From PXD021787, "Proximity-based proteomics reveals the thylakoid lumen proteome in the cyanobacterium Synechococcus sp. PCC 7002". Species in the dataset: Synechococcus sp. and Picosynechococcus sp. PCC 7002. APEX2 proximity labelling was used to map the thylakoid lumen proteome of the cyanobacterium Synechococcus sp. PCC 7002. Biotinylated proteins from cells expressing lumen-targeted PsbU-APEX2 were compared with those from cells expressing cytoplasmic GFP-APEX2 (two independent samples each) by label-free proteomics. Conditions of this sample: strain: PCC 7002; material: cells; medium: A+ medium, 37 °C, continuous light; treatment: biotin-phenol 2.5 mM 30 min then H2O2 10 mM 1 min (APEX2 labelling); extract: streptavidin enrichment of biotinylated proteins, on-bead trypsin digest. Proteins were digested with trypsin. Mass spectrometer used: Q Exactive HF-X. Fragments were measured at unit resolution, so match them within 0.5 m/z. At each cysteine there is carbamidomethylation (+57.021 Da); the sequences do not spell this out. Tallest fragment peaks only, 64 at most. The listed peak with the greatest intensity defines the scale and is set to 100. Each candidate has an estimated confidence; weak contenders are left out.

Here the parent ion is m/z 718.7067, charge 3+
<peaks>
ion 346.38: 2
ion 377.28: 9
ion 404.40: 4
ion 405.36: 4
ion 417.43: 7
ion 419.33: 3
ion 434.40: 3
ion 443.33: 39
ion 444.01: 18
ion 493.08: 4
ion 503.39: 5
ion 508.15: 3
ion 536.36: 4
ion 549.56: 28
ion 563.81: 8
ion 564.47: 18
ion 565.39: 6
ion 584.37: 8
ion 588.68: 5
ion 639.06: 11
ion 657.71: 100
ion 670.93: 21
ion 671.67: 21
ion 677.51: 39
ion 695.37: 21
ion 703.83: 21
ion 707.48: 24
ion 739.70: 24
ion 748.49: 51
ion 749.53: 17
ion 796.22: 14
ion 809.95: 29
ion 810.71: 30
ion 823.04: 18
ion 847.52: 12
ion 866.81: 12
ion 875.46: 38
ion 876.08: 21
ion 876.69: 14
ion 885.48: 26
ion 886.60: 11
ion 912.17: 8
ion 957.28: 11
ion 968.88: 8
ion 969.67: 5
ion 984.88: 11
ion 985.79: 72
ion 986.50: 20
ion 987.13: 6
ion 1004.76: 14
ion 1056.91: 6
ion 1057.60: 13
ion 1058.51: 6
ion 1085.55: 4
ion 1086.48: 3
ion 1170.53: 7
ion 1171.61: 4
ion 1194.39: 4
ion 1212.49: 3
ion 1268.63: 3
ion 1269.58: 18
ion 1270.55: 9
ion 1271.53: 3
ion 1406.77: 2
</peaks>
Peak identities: y3 346.38; a4 377.28; b4 405.36; y4 417.43; y8++ 443.33; y9++ 493.08; b5 536.36; y10++ 549.56; y5 564.47; y5 isotope 565.39; y15+++ 584.37; y17+++ 657.71; y12++ 670.93; y6 677.51; b12++ 703.83; b13++ 739.70; y7 748.49; y7 isotope 749.53; b14++ 796.22; y14++ 809.95; y15++ 875.46; y8 885.48; y8 isotope 886.60; y16++ 957.28; b17++ 968.88; y17++ 985.79; b18++ 1004.76; b9 1057.60; b9 isotope 1058.51; b10 1170.53; b10 isotope 1171.61; b11 1269.58; b11 isotope 1270.55; b12 1406.77
Candidate: ALGYMYDKDLVHALFAQAK, probability 99%
PTMs: none | Formula: C100H152N24O27S | Intensity explained: 69% | Backbone bonds with an ion: 15 of 18 | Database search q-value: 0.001